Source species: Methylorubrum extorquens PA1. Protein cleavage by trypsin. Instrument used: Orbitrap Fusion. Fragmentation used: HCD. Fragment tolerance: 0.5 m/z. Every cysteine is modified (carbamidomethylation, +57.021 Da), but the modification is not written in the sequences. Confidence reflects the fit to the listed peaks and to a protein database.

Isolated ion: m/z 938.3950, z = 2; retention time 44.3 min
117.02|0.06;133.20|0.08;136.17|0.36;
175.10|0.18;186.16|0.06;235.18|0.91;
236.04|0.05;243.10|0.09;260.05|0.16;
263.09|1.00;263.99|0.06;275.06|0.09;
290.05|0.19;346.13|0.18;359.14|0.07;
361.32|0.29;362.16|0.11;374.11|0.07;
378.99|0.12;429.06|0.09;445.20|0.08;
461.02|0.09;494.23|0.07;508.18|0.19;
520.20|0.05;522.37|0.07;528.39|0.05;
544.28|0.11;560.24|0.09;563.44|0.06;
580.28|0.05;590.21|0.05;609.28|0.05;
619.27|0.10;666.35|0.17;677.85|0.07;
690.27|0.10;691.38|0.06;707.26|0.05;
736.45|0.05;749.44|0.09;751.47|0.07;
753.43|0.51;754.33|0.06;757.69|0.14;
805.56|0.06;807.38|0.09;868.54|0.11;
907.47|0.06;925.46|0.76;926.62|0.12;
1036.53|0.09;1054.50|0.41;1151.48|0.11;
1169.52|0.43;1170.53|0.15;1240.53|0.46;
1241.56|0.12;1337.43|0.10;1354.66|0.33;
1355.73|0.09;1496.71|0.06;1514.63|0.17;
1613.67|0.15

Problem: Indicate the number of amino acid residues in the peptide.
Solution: Residues: 17.

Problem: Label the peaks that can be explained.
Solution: y1 at 175.10, a2 at 235.18, b2 at 263.09, y2 at 290.05, y3 at 361.32, a4 at 494.23, y4 at 508.18, b4 at 522.37, y5 at 609.28, b5-NH3 at 619.27, y6 at 666.35, y13 2+ at 677.85, b6-NH3 at 690.27, b6 at 707.26, y7-NH3 at 736.45, y7 at 753.43, y7 isotope at 754.33, y14 2+ at 757.69, b7-NH3 at 805.56, y15 2+ at 807.38, y8 at 868.54, y9-H2O at 907.47, y9 at 925.46, y9 isotope at 926.62, y10-H2O at 1036.53, y10 at 1054.50, y11-H2O at 1151.48, y11 at 1169.52, y11 isotope at 1170.53, y12 at 1240.53, y12 isotope at 1241.56, y13 at 1354.66, y13 isotope at 1355.73, y14-H2O at 1496.71, y14 at 1514.63, y15 at 1613.67

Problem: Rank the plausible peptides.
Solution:
#1 YVVCNADEGDSGTFADR, probability 0.99

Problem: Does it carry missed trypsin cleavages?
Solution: There are none.

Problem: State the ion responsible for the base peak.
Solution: m/z 263.09, ion b2, the first 2 residues (YV), charge 1+.

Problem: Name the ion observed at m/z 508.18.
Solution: m/z 508.18 corresponds to y4, i.e. the last 4 residues (FADR), charge 1+.

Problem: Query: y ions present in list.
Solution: y1, y2, y3, y4, y5, y6, y7, y8, y9, y10, y11, y12, y13, y14 and y15.